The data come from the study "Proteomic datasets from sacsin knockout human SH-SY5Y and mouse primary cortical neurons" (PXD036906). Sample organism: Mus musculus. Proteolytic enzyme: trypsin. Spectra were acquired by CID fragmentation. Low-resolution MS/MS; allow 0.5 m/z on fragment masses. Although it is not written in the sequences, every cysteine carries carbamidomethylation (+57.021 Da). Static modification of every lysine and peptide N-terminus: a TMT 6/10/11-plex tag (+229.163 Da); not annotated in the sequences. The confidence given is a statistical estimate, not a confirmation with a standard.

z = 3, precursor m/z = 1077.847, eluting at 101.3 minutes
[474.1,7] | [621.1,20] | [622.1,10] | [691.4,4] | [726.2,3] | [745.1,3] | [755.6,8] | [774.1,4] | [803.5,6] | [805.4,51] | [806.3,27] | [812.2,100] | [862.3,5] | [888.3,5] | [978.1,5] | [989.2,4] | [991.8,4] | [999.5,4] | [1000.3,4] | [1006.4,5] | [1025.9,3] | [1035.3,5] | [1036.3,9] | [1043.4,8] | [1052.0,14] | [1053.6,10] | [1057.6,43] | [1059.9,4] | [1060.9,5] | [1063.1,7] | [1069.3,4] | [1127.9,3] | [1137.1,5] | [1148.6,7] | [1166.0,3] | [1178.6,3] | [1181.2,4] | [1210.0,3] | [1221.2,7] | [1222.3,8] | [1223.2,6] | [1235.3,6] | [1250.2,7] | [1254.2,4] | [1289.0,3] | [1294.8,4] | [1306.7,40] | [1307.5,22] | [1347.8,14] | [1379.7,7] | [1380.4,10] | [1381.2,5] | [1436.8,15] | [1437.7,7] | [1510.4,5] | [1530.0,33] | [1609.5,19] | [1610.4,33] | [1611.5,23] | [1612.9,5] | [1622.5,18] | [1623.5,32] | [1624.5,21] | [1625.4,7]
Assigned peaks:
y(3) 474.1
y(4) 621.1
y(4) isotope 622.1
b(5) 774.1
y(12)++ 805.4
b(12)++ 812.2
b(6) 888.3
b(15)++ 999.5
b(7) 1035.3
b(17)++ 1127.9
y(22)++ or y(10)-NH3 1380.4
y(12) 1609.5
b(12) 1622.5
Likeliest peptide: EINSTNFGECQIPDYQEQDIFLWR, probable
Formula: C141[13C]4H212N35[15N]O46S
Explained intensity: 33%
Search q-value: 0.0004
From protein: Membrane-associated guanylate kinase, WW and PDZ domain-containing protein 1 (Magi1, Q6RHR9)
Precursor neutral mass: 3230.519 Da
Order not fixed by the main ion series: E1-T5, G8-I12, P13-Y15, Q16-E17, Q18-I20, L22-R24